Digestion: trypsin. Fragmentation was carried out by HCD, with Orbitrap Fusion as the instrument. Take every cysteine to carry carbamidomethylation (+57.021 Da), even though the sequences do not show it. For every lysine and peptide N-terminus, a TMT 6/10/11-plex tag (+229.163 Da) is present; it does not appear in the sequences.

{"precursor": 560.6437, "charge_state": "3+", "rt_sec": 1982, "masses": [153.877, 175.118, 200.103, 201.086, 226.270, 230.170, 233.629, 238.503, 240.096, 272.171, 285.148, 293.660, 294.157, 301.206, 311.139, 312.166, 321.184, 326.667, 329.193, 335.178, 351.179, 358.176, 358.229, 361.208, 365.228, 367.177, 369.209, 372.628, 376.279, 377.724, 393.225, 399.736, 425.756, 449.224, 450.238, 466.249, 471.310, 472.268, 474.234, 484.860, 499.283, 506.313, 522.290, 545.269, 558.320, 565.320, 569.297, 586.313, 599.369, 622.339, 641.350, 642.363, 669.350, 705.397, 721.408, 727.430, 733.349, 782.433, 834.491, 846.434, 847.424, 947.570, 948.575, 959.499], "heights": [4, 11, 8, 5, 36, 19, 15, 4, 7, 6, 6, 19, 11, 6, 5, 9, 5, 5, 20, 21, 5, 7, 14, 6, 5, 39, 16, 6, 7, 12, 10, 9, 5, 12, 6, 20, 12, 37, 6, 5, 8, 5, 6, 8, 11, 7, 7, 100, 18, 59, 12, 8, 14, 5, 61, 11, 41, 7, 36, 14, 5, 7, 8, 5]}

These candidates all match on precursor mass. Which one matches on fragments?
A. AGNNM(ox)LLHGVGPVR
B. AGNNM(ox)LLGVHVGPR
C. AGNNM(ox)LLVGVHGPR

C, AGNNM(ox)LLVGVHGPR.

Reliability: 99%
Fragment matches:
175.118,y1
230.170,tag ion
233.629,y4^2
272.171,y2
294.157,GVH internal
301.206,b1
312.166,y3-NH3
329.193,y3
351.179,GVHG internal
358.229,b2
361.208,y7^2
393.225,VGVH internal
449.224,y4-NH3
466.249,y4
472.268,b3
558.320,a4
565.320,y5
586.313,b4
622.339,y6
669.350,b5-CH4SO
721.408,y7
733.349,b5
782.433,b6-CH4SO
834.491,y8
846.434,b6
947.570,y9
948.575,y9 isotope